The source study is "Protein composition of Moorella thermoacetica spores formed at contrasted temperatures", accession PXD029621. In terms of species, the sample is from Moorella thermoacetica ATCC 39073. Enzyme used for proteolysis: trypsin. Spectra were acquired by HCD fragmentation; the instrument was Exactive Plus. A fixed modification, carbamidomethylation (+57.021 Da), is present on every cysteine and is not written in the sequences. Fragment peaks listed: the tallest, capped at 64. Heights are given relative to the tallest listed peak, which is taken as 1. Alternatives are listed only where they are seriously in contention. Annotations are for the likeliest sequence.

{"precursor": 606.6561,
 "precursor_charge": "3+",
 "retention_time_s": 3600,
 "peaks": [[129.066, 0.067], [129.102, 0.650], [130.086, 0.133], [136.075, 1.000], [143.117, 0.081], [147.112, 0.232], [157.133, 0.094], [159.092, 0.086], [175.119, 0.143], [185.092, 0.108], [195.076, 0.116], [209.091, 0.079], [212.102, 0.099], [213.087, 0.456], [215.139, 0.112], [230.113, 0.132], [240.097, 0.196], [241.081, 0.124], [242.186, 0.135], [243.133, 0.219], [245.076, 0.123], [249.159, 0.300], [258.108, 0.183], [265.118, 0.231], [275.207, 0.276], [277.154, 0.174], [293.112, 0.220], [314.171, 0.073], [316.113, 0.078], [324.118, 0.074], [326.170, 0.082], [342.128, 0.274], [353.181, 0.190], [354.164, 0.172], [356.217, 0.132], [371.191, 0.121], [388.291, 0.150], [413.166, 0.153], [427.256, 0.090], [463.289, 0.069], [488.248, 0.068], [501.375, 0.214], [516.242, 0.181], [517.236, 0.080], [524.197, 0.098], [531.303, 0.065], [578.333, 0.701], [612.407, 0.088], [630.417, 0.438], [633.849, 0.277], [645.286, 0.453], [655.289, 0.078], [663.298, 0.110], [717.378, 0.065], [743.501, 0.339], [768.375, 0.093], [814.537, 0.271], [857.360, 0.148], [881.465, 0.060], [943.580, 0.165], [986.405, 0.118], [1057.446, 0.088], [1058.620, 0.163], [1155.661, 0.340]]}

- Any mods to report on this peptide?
  No, none to report.

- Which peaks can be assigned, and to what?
  147.112,y1
275.207,y2
388.291,y3
501.375,y4
630.417,y5
743.501,y6
814.537,y7
943.580,y8
1155.661,y10
578.333,y10 2+
258.108,b2
371.191,b3
663.298,b5
129.102,y1-H2O
130.086,y1-NH3
612.407,y5-H2O
463.289,y8-H2O 2+
633.849,y11-H2O 2+
240.097,b2-H2O
241.081,b2-NH3
353.181,b3-H2O
354.164,b3-NH3
516.242,b4-H2O
645.286,b5-H2O
857.360,b7-H2O
986.405,b8-H2O
1057.446,b9-H2O
230.113,a2
185.092,int PD-CO
213.087,int PD
215.139,int EL-CO
242.186,int LK
243.133,int EL
245.076,int DE
249.159,int LY-CO
265.118,int YE-CO
277.154,int LY
293.112,int YE
314.171,int EAI
316.113,int DEA
324.118,int EPD-H2O
342.128,int EPD
356.217,int IEL
413.166,int PDEA
427.256,int AIEL
655.289,int PDEAIE
136.075,imm. Y

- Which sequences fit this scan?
  QELYEPDEAIELLKK, probability 99%